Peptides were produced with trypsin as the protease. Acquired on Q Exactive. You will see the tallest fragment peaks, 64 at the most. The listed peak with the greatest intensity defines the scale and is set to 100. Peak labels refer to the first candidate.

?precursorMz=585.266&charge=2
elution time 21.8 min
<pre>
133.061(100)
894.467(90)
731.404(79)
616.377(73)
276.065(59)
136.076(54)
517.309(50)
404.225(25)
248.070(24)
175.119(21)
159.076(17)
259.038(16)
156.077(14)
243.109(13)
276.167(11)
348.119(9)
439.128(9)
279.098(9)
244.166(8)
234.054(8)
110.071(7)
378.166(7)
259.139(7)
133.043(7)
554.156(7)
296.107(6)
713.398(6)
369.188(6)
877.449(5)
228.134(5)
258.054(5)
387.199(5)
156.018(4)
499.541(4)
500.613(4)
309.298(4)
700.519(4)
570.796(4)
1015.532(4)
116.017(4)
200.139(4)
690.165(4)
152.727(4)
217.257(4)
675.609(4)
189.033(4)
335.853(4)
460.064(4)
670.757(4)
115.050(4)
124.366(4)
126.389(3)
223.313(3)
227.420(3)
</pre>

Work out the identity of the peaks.
y1 = 175.119, y2 = 276.167, y3 = 404.225, y4 = 517.309, y5 = 616.377, y6 = 731.404, y7 = 894.467, b2 = 276.065, b3 = 439.128, b4 = 554.156, y2-17 = 259.139, y3-17 = 387.199, y6-18 = 713.398, y7-17 = 877.449, b2-18 = 258.054, a2 = 248.070, internal YD = 279.098, internal YDV = 378.166, immonium C(cam) = 133.043, immonium Y = 136.076

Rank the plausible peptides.
1. DC(cam)YDVLQTR (prob. 0.99)

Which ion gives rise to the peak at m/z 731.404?
For m/z 731.404, the assignment is y6: the last 6 residues (DVLQTR), charge 1+.

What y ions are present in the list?
y1, y2, y3, y4, y5, y6 and y7.